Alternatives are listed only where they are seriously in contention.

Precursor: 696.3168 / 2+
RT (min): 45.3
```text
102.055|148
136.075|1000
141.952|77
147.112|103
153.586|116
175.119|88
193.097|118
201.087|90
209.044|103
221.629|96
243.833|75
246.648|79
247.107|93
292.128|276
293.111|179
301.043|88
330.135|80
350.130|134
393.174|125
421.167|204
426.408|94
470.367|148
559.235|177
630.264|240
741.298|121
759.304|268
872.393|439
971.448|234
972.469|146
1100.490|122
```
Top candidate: AGYEVLEAEN[-17.0265]GEK 70%
Assigned peaks: 102.055 imm(E), 136.075 imm(Y), 147.112 y1+, 292.128 b3+, 293.111 int YE, 350.130 int GYE, 393.174 a4+, 421.167 b4+, 559.235 y5+, 630.264 y6+, 741.298 y7-H2O+, 759.304 y7+, 872.393 y8+, 971.448 y9+, 1100.490 y10+

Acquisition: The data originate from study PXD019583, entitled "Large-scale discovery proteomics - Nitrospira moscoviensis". The sample was sourced from Nitrospira moscoviensis. Recorded for this sample: run type: fraction series; strain: M-1; genome: NZ_CP011801.1; material: cells; medium: NOB mineral salts medium with nitrite; setting: membrane bioreactor, steady state; extract: soluble protein fraction, high pH reversed-phase fractionated; fraction: high pH fraction 1. Proteolysis: trypsin. MS used: Q Exactive.